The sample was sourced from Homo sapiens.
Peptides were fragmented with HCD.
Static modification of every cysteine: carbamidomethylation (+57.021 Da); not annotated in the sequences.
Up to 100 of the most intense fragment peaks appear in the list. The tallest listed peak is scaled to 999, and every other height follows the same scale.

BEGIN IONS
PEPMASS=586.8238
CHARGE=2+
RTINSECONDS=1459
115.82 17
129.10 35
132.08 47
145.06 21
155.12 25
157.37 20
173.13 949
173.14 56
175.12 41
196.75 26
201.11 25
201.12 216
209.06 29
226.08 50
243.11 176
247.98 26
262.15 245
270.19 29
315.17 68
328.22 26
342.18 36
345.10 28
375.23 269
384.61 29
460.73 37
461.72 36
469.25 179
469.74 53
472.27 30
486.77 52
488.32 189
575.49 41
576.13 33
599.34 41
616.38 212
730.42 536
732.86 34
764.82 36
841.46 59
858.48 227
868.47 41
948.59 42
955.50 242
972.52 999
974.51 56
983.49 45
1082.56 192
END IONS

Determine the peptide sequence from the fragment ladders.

With m/z 586.8238 and charge 2+, the precursor has a neutral mass of 1171.633 Da.

y series from the C-terminal end, starting value H2O + H+ (19.018):
y1 175.12: +156.10 = R
y2 262.15: +87.03 = S
y3 375.23: +113.08 = L/I
y4 488.32: +113.09 = L/I
y5 616.38: +128.06 = Q
y6 730.42: +114.04 = N
y7 858.48: +128.06 = Q
y8 972.52: +114.04 = N
From the last y ion up to MH+: 200.12 = possibly L/I + S, or T + V (order not shown)

b ions in order from the N-terminus, measured from a proton (1.007):
b2 201.12: +200.11 = possibly L/I + S, or T + V (order not shown)
b3 315.17: +114.05 = N

Combined: <200.11>NQNQLLSR. These steps give only the mass of each gap. L = Leu or Ile.

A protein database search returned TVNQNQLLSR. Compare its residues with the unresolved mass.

Gap 200.11 -> TV (200.116)
Whole peptide: calculated 1171.631 Da, measured 1171.633.

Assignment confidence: secure
Marked peaks:
ion	m/z
a2	173.13
y1	175.12
b2	201.12
internal NQ	243.11
y2	262.15
b3	315.17
internal VNQ	342.18
y3	375.23
y4	488.32
y5	616.38
y6	730.42
y7-NH3	841.46
y7	858.48
y8-NH3	955.50
y8	972.52